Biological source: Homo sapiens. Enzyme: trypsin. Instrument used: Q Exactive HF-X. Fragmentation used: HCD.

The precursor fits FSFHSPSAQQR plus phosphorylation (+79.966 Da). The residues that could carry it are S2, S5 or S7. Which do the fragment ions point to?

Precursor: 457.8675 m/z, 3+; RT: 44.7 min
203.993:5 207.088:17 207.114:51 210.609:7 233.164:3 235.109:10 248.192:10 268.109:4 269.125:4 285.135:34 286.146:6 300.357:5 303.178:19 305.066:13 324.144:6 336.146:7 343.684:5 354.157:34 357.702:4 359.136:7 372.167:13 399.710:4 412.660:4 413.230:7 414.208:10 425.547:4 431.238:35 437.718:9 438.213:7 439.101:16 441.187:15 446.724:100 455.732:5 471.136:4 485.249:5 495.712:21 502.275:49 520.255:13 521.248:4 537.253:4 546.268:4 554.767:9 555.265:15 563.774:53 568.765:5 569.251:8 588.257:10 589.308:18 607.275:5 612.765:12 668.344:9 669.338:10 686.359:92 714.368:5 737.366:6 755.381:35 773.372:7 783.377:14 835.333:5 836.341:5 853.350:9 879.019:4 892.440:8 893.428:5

S5 bears the modification, and the peptide is FSFHS(ph)PSAQQR. With the modification on S5 there is a fit to y6^2+ at 343.684, y5 at 589.308 and y6 at 686.359; with it on S7 there is not. The ion evidence from b2 at 235.109, y8^2+ at 495.712 and y9^2+ at 569.251 matches a modified S5 and not a modification on S2.

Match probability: 99%
Explained peaks: a2 207.11; b2 235.11; int FH 285.14; y2 303.18; int HS(ph) 305.07; y6^2+ 343.68; int SFH-18 354.16; int SFH 372.17; y3-18 413.23; y3-17 414.21; y3 431.24; y8-98^2+ 446.72; y4-17 485.25; y8^2+ 495.71; y4 502.28; y9-98^2+ 520.26; y10-98^2+ 563.77; y9^2+ 569.25; b5-98 588.26; y5 589.31; y10^2+ 612.77; y6-18 668.34; y6-17 669.34; y6 686.36; y7-98 755.38; y7-17 836.34; y8-98 892.44